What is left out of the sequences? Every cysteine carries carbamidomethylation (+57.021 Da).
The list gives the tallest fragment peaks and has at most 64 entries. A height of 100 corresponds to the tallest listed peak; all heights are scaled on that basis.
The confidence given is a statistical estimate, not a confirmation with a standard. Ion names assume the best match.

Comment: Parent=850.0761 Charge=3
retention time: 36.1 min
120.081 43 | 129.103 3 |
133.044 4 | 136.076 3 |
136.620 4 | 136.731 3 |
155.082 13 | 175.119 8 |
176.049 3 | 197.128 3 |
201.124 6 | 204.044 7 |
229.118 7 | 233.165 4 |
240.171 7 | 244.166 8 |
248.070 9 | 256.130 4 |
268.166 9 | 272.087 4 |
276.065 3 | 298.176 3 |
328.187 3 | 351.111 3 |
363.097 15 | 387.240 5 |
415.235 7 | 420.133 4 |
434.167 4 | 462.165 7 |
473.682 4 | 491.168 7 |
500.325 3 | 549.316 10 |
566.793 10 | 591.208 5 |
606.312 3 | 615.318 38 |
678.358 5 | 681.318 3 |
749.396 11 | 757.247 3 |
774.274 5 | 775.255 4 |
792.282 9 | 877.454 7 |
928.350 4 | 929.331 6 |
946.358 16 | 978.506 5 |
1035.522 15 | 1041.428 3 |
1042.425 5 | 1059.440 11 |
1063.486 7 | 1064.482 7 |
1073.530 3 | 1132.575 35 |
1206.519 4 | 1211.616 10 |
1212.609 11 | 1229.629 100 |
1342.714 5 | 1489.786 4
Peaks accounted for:
mz,ion
120.081,immonium F
133.044,immonium C(cam)
155.082,PG internal
175.119,y1
201.124,VE-28 internal
229.118,VE internal
248.070,b2
256.130,PGT internal
268.166,PGI internal
276.065,CD internal
363.097,b3
415.235,PGIF internal
462.165,b4
549.316,y4
566.793,y10^2
591.208,b5
606.312,y11-18^2
615.318,y11^2
678.358,y5
749.396,y6
774.274,b7-18
775.255,b7-17
792.282,b7
877.454,y7
928.350,b9-18
929.331,b9-17
946.358,b9
978.506,y8
1035.522,y9
1041.428,b10-18
1042.425,b10-17
1059.440,b10
1132.575,y10
1206.519,b11
1211.616,y11-18
1212.609,y11-17
1229.629,y11
1342.714,y12
1489.786,y13
Likeliest peptide: SCDVESNPGIFLPPGTQAEFNLR (99%)
Modifications: only the fixed ones | Elemental formula: C111H170N30O37S | Calculated monoisotopic mass: 2547.2064 Da | Error: +0.0 ppm | Explained intensity: 81% | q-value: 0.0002 | Protein: Sex hormone-binding globulin (SHBG, P04278) | Residues: 216-238

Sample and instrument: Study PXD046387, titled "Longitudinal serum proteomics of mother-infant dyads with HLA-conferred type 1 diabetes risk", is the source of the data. Biological source: Homo sapiens. Peptides were produced with trypsin as the protease. Fragment spectra were generated by HCD and measured on Q Exactive HF.